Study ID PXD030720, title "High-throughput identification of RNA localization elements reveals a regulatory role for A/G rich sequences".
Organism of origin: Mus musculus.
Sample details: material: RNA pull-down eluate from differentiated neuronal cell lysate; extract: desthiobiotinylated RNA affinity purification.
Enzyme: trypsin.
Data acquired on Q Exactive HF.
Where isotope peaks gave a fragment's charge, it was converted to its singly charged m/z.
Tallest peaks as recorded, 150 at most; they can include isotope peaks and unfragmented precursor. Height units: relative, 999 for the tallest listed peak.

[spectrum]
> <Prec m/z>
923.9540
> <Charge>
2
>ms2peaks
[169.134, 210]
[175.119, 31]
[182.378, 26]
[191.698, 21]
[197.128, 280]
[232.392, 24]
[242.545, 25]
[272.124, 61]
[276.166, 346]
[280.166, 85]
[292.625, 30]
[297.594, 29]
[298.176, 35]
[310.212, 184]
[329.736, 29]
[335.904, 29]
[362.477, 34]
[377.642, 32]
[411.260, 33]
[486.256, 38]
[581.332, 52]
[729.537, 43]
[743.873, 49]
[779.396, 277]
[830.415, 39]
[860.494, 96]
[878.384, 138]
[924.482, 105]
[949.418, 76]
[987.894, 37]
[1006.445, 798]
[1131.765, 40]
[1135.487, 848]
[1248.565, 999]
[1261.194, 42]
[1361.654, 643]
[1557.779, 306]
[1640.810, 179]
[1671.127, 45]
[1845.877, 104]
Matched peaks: 1248.565 y11, 1135.487 y10, 1006.445 y9, 1361.654 y12, 276.166 y2, 1557.779 y14, 197.128 int PV, 779.396 y14^2+, 169.134 int PV-CO, 310.212 int PVI, 1640.810 y15-H2O, 878.384 y7, 280.166 int TPV-H2O, 949.418 y8, 272.124 b3-H2O, 581.332 b6-H2O, 486.256 b5, 298.176 int TPV, 411.260 int TPVI, 175.119 y1
Shortlist:
1. TSTPVILEGAQEETDTR (0.99)
Mass error: -1.2 ppm; Share of listed intensity explained: 86%; Protein: Biorientation of chromosomes in cell division protein 1-like 1 (Bod1l, E9Q6J5); Measured neutral mass: 1845.893 Da; Order not shown by the fragments: T1-T3, P4-V5, Q11-D15